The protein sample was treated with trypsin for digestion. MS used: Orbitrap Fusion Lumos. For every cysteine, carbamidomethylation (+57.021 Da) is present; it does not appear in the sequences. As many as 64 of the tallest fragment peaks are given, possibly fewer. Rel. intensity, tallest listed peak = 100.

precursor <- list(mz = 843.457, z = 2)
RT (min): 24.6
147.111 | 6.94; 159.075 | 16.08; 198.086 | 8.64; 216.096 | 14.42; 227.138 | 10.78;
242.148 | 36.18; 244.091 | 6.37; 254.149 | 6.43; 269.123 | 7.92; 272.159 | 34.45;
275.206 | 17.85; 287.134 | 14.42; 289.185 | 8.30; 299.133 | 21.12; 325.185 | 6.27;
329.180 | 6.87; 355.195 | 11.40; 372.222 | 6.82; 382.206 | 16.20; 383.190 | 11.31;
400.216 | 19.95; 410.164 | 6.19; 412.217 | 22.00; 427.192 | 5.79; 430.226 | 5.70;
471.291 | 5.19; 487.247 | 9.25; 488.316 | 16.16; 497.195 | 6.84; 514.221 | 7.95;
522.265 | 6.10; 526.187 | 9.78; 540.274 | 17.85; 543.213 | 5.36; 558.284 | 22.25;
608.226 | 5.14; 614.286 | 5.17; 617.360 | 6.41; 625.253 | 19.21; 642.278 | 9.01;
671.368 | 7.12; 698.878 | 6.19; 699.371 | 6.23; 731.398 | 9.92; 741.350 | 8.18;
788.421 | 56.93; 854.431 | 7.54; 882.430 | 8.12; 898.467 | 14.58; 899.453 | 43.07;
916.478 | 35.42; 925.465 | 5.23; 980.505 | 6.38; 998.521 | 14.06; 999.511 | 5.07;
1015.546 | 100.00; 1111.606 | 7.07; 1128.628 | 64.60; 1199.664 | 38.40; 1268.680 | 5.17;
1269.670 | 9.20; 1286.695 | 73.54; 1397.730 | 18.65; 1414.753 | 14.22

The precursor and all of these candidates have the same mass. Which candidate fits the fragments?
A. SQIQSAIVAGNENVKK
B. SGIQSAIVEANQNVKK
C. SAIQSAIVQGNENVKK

Answer: C
b and y ions with a match: 8 for A, 3 for B and 18 for C.

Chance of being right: 99%
Assigned peaks:
- 147.111: y1
- 159.075: b2
- 198.086: internal QS-H2O
- 216.096: internal QS
- 242.148: internal IQ
- 244.091: internal NE
- 254.149: b3-H2O
- 269.123: internal QSA-H2O
- 272.159: b3
- 275.206: y2
- 287.134: internal QSA
- 329.180: internal IQS
- 372.222: a4
- 382.206: b4-H2O
- 383.190: b4-NH3
- 400.216: b4
- 471.291: y4-NH3
- 487.247: b5
- 488.316: y4
- 540.274: b6-H2O
- 558.284: b6
- 617.360: y5
- 671.368: b7
- 698.878: y13-H2O++
- 699.371: y13-NH3++
- 731.398: y6
- 788.421: y7
- 898.467: y8-H2O
- 899.453: y8-NH3
- 916.478: y8
- 998.521: y9-NH3
- 1015.546: y9
- 1111.606: y10-NH3
- 1128.628: y10
- 1199.664: y11
- 1268.680: y12-H2O
- 1269.670: y12-NH3
- 1286.695: y12
- 1397.730: y13-NH3
- 1414.753: y13